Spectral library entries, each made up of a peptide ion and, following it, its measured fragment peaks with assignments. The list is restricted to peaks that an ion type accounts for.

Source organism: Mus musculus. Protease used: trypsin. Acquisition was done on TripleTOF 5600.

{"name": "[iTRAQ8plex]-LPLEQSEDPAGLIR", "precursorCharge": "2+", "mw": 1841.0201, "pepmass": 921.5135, "msms": [[169.098, 4, "int(PA)"], [175.118, 15, "y1"], [305.212, 13, "intact tag"], [339.202, 5, "int(PAGL)"], [390.302, 11, "a1"], [418.290, 59, "b1"], [609.369, 4, "y6-NH3"], [626.399, 100, "y6"], [757.479, 5, "b4"], [885.520, 4, "b5"], [957.508, 5, "y9"], [1085.543, 10, "y10"], [1196.592, 6, "y11-H2O"], [1214.610, 7, "y11"], [1216.640, 13, "b8"], [1327.678, 7, "y12"], [1424.727, 83, "y13"]]}
Probability correct: 0.99

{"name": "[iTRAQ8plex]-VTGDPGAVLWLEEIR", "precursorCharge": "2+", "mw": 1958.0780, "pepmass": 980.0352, "msms": [[175.119, 44, "y1"], [404.289, 80, "b1"], [677.374, 100, "b4"], [831.451, 17, "b6"], [1001.554, 17, "b8"], [1114.625, 18, "b9"], [1128.624, 16, "y9"], [1282.699, 64, "y11"], [1380.722, 21, "y12-NH3"], [1454.776, 34, "y13"]]}
Probability correct: 0.90

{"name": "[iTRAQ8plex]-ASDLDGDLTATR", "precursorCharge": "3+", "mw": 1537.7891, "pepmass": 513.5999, "msms": [[145.098, 8, "int(TA-CO)"], [158.091, 17, "y1-NH3"], [173.054, 4, "int(DG)"], [173.093, 5, "int(TA)"], [175.119, 28, "y1"], [201.122, 15, "int(DL-CO)"], [203.067, 5, "int(SD)"], [229.118, 8, "int(DL)"], [259.142, 14, "y2-NH3"], [276.167, 8, "y2"], [288.082, 7, "int(DGD)"], [305.211, 14, "intact tag"], [330.181, 6, "y3-NH3"], [347.204, 23, "y3"], [348.251, 5, "a1"], [376.247, 34, "b1"], [431.230, 6, "y4-NH3"], [435.282, 6, "a2"], [445.268, 9, "b2-H2O"], [448.253, 55, "y4"], [463.281, 10, "b2"], [543.322, 6, "y5-H2O"], [560.295, 10, "b3-H2O"], [561.335, 43, "y5"], [578.308, 100, "b3"], [676.364, 10, "y6"], [691.397, 7, "b4"], [733.385, 35, "y7"], [806.413, 8, "b5"], [830.398, 8, "y8-H2O"], [848.407, 36, "y8"], [960.466, 6, "b7-H2O"], [978.475, 6, "b7"]]}
Probability correct: 0.99

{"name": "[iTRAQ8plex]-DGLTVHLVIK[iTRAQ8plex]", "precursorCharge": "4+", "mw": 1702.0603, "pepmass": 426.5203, "msms": [[110.071, 100, "imm H"], [237.133, 11, "int(VH)"], [305.205, 12, "y5+++"], [338.181, 32, "int(TVH)"], [420.234, 59, "b1"], [449.264, 10, "a2"], [451.319, 71, "y1"], [477.256, 59, "b2"], [562.347, 20, "a3"], [564.393, 17, "y2"], [590.347, 14, "b3"], [663.461, 20, "y3"], [673.379, 32, "b4-H2O"], [691.389, 22, "b4"], [772.449, 28, "b5-H2O"], [776.541, 7, "y4"], [790.460, 45, "b5"], [909.510, 15, "b6-H2O"], [913.618, 6, "y5"], [927.510, 27, "b6"]]}
Probability correct: 0.99

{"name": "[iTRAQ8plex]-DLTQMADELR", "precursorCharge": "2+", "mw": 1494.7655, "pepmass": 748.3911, "msms": [[158.095, 46, "y1-NH3"], [175.119, 97, "y1"], [288.204, 90, "y2"], [417.242, 56, "y3"], [420.238, 100, "b1"], [533.316, 27, "b2"], [603.310, 30, "y5"], [616.360, 28, "b3-H2O"], [734.347, 30, "y6"], [739.381, 30, "prec-H2O++"], [744.408, 27, "b4-H2O"], [762.428, 31, "b4"], [963.471, 24, "y8"], [1076.548, 60, "y9"], [1079.514, 28, "b7"], [1191.542, 100, "b8-NH3"], [1208.564, 40, "b8"]]}
Probability correct: 0.99